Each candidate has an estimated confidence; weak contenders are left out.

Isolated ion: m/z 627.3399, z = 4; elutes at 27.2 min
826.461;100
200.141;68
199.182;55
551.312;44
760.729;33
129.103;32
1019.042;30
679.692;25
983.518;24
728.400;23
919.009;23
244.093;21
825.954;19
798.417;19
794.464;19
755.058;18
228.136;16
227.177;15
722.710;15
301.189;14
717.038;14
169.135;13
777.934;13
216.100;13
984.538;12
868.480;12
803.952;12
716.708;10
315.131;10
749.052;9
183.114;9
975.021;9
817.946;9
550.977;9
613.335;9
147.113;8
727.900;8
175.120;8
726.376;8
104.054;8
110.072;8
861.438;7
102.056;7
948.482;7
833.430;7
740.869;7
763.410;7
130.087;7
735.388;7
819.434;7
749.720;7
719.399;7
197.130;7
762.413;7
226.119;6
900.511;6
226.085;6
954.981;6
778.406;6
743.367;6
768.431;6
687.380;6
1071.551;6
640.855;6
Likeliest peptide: IINEAETEAQKIVERGKSYAEK, probability 90%
PTMs: none
Chemical formula: C108H180N30O38
Share of listed intensity explained: 36%
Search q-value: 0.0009
From protein: Archaeal/vacuolar-type H+-ATPase subunit H (DEACI_0853, A0A8S0W506)
Organism: Acididesulfobacillus acetoxydans
Precursor neutral mass: 2505.330 Da
Annotated peaks:
  102.056 E immonium
  129.103 y_1-H2O
  130.087 y_1-NH3
  147.113 y_1
  199.182 a_2
  227.177 b_2
  315.131 internal NEA
  679.692 y_18³⁺
  722.710 y_19³⁺
  760.729 y_20³⁺
  768.431 y_13²⁺
  798.417 y_21³⁺
  803.952 y_14²⁺
  868.480 y_15²⁺
  919.009 y_16²⁺
  975.021 y_17-NH3²⁺
  983.518 y_17²⁺
  1019.042 y_18²⁺
  1071.551 b_19-H2O²⁺

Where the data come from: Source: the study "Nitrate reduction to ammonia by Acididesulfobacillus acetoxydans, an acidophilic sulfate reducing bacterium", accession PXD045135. Material from Acididesulfobacillus acetoxydans was analysed. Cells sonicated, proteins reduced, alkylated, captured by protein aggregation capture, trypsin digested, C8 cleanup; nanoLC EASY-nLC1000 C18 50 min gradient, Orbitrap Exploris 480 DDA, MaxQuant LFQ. Peptides were produced with trypsin as the protease. Spectra were acquired by HCD fragmentation; the instrument was Orbitrap Exploris 480.